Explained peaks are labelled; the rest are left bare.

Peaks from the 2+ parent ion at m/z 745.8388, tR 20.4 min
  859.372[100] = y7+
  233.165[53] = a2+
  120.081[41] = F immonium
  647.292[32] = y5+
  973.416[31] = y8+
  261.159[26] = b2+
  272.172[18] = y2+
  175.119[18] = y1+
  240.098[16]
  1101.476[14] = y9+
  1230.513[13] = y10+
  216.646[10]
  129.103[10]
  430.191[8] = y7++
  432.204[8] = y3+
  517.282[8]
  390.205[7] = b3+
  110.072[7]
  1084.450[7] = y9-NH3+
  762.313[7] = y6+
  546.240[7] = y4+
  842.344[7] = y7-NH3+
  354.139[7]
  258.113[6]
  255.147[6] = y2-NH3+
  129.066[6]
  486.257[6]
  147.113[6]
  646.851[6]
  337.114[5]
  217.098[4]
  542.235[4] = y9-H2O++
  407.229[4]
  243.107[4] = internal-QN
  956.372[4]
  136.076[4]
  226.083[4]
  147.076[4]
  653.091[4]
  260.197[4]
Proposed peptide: FLEQNPDTNC(+57.02)PR (prob. 99%)
Modified residues: carbamidomethylation on C10
Precursor error: +0.7 ppm
Share of listed intensity explained: 77%
Bond coverage: 10 of 11
From protein: Niemann Pick C1 protein (EmuJ_001107950, A0A068YFG4)
Organism: Echinococcus multilocularis

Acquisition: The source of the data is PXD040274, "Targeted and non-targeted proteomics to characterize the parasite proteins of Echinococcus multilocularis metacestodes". Sample source (organism): Echinococcus multilocularis. Sample conditions: material: metacestode vesicle tissue; method: nanoLC C18, Q Exactive, data-dependent label-free. The enzyme used for digestion was trypsin. Fragmented by HCD.